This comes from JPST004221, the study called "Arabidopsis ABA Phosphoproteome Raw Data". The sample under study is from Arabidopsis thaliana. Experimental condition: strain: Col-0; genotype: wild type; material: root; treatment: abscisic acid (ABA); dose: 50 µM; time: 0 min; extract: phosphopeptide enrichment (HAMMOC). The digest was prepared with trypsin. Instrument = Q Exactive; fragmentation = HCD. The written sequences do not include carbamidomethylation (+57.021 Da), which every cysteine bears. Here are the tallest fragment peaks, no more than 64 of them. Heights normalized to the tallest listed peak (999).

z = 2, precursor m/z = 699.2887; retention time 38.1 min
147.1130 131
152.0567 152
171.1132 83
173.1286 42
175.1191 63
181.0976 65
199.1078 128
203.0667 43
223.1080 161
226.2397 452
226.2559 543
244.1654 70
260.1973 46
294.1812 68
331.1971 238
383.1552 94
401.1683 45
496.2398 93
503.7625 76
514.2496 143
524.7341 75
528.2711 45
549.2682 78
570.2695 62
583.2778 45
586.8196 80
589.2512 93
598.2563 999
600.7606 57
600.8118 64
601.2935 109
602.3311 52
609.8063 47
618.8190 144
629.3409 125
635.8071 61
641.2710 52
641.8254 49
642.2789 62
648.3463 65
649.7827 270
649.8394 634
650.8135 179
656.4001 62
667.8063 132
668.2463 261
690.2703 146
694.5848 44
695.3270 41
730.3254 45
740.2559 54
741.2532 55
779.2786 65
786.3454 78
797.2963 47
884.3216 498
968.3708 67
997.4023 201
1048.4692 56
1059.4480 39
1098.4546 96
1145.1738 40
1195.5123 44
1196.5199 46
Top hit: SDPTLSEPCS(ph)PK (confidence 99%)
Modifications: phosphorylation on S10
Formula: C54H89N14O25PS
Mass error: +3.3 ppm
Bonds covered: 8 of 11
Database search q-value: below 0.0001
Residues whose order the peaks leave open: S1-D2, P8-S10
Peaks accounted for: y10++ 598.2563, y7 884.3216, y5 668.2463, y8 997.4023, b5 514.2496, y1 147.1130, internal PT 199.1078, y9 1098.4546, b4-H2O 383.1552, b5-H2O 496.2398, y10-H2O++ 589.2512, internal PT-CO 171.1132, y7-H3PO4 786.3454, y10-H3PO4++ 549.2682, y2 244.1654, internal PT-H2O 181.0976, y6-H2O 779.2786, y5-H3PO4 570.2695, y6 797.2963, y10 isotope 1196.5199, b6-H2O 583.2778, b4 401.1683, b7 730.3254, y10 1195.5123, b2 203.0667